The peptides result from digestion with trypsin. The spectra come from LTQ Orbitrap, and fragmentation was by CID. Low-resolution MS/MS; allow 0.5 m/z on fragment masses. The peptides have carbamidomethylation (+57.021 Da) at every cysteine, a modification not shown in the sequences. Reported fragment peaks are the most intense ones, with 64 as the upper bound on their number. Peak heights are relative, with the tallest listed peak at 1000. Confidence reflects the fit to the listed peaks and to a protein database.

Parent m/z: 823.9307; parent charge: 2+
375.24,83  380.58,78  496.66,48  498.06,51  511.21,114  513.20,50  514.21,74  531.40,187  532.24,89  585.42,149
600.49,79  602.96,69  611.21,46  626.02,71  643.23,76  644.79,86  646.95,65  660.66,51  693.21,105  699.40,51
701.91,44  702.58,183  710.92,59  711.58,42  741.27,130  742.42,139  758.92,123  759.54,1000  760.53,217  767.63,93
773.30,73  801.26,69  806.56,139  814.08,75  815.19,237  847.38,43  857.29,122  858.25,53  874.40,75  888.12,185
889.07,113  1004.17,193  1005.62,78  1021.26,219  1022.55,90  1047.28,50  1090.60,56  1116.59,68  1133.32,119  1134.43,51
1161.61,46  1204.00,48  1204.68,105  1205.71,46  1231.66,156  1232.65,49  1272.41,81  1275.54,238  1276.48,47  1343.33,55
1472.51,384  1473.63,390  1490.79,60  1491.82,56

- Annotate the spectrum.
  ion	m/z
y(3) +AER	375.24
y(4) +R	531.40
y(6) +VE	759.54
y(7) +D	874.40
y(8) +F	1021.26
y(8)++	511.21
y(10)++ +AE	611.21
y(12)++ +QA	710.92
y(13)++ +L	767.63
b(6)	626.02
b(7) +F	773.30
b(8) +D	888.12
b(11) +VER	1272.41
b(12) +A	1343.33
b(13) +E	1472.51
y(4)-H2O	513.20
y(4)-NH3	514.21
y(5)-NH3	643.23
y(6)-H2O	741.27
y(7)-NH3	857.29
y(8)-NH3	1004.17
y(9)-NH3	1133.32
y(11)-NH3	1275.54
y(4) isotope	532.24
y(6) isotope	760.53
y(7)-NH3 isotope	858.25
b(8) isotope	889.07
y(9)-NH3 isotope	1134.43
y(11)-NH3 isotope	1276.48
b(13) isotope	1473.63

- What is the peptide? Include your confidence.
  LLQAAEFDVERAER (very strong)